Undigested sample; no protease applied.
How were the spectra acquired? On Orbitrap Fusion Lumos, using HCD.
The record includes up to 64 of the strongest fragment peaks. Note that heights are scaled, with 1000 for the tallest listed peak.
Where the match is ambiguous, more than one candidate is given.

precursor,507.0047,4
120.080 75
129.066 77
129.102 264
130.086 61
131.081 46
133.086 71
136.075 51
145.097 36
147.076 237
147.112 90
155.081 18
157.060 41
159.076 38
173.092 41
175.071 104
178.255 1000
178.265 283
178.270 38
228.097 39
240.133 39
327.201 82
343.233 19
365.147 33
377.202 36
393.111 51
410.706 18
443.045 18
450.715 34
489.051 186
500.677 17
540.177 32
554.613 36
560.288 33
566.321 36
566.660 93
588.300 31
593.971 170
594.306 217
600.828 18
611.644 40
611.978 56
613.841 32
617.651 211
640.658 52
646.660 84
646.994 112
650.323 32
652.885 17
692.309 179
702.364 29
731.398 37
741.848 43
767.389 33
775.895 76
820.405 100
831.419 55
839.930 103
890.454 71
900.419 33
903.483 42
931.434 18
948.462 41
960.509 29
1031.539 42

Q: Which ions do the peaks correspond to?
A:
y1 147.112
y3 377.202
y6 692.309
y7 820.405
y7^2 410.706
y8 948.462
y11^2 702.364
y12^2 775.895
y13^2 839.930
y13^3 560.288
y14^2 890.454
y14^3 593.971
y15^3 617.651
y16^3 646.660
b2 175.071
y1-H2O 129.102
y1-NH3 130.086
y8-NH3 931.434
y12-NH3^2 767.389
y13-NH3^2 831.419
b2-H2O 157.060
b3-H2O 228.097
b10-H2O^2 594.306
a2 147.076
imm. F 120.080
y16^3 M+1 646.994

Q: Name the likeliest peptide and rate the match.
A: SSATQFRWIQKGEETEK
Conf.: near certain, 99%
Next best: none in contention

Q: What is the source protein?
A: Reelin (RELN, P78509), residues 3201 to 3217.